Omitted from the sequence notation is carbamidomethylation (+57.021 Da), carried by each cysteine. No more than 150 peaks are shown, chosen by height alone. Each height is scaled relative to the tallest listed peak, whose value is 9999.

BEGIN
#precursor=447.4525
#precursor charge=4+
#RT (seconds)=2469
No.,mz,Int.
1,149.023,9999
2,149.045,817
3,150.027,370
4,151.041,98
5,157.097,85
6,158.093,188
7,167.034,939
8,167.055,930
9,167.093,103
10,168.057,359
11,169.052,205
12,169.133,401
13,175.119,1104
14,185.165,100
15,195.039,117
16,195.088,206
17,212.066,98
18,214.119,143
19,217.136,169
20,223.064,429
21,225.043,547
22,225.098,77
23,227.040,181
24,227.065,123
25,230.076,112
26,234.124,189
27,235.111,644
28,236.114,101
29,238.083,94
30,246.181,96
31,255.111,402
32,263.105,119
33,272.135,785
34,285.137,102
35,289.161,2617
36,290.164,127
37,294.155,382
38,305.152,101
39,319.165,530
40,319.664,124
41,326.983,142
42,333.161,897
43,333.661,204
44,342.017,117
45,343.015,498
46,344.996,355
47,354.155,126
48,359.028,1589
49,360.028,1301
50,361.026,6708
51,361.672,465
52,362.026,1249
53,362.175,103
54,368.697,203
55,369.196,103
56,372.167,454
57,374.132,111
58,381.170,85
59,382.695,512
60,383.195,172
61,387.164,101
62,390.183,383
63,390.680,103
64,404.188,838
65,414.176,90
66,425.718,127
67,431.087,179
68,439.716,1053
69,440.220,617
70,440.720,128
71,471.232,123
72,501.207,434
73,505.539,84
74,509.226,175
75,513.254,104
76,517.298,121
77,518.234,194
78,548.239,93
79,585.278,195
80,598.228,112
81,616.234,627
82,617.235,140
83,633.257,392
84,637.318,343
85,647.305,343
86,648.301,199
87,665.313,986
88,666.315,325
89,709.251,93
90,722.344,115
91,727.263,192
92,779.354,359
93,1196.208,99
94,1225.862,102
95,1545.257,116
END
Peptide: VGHSFHVNFEDNDNR [almost certain, 99%]
Mods: none | Elemental formula: C76H107N25O26 | Calculated mass: 1785.7819 Da | Share of listed intensity explained: 30% | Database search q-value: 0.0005 | Taxon: Homo sapiens | Measured neutral mass: 1785.781 Da | Peptide ends: one end was not made by the enzyme
Peak assignments: 175.12 [y1 +R], 289.16 [y2 +N], 404.19 [y3 +D], 518.23 [y4 +N], 633.26 [y5 +D], 157.10 [b2 +VG], 294.16 [b3 +H], 665.31 [b6 +SFH], 333.16 [b6^2+], 382.70 [b7^2+ +V], 439.72 [b8^2+ +N], 513.25 [b9^2+ +F], 158.09 [y1-NH3], 272.14 [y2-NH3], 387.16 [y3-NH3], 501.21 [y4-NH3], 616.23 [y5-NH3], 647.31 [b6-H2O], 637.32 [a6], 354.16 [HSF-H2O internal], 372.17 [HSF internal], 471.23 [SFHV internal], 509.23 [HSFH internal], 290.16 [y2 isotope], 333.66 [b6^2+ isotope], 383.20 [b7^2+ isotope], 440.22 [b8^2+ isotope], 440.72 [b8^2+ 2nd isotope], 617.24 [y5-NH3 isotope], 666.32 [b6 isotope]

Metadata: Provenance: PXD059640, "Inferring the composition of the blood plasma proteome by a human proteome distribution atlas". Species: Homo sapiens. Digestion: trypsin. Setup: Q Exactive, HCD.